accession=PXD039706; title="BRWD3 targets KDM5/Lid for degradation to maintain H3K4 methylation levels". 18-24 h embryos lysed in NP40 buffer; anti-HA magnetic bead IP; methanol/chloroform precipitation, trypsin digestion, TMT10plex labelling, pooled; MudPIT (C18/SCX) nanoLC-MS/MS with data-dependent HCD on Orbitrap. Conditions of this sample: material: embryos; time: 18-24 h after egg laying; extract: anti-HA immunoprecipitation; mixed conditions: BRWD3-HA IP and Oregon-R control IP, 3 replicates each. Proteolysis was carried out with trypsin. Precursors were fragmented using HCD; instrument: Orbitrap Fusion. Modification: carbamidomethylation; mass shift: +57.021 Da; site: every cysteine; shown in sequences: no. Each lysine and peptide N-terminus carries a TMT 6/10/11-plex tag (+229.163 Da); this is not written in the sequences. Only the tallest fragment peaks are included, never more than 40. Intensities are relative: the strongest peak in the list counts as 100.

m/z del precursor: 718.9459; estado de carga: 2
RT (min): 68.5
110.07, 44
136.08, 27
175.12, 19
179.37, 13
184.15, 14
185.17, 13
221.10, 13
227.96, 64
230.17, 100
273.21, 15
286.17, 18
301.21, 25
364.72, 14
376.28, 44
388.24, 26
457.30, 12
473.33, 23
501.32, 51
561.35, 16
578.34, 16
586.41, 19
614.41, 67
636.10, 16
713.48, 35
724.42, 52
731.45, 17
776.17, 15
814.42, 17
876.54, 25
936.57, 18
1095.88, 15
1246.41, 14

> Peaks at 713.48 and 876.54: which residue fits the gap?
Delta = 163.06; match: tyrosine (Y) (residue mass 163.06).

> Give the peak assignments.
y(1) at 376.28, y(3) at 561.35, y(4) at 724.42, y(6) at 936.57, b(1) at 301.21, b(2) at 388.24, b(3) at 501.32, b(4) at 614.41, b(5) at 713.48, b(6) at 876.54, a(1) at 273.21, a(3) at 473.33, a(4) at 586.41, imm(Y) at 136.08, cleaved tag at 230.17

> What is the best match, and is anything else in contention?
ASLLVYANK
Match confidence: near certain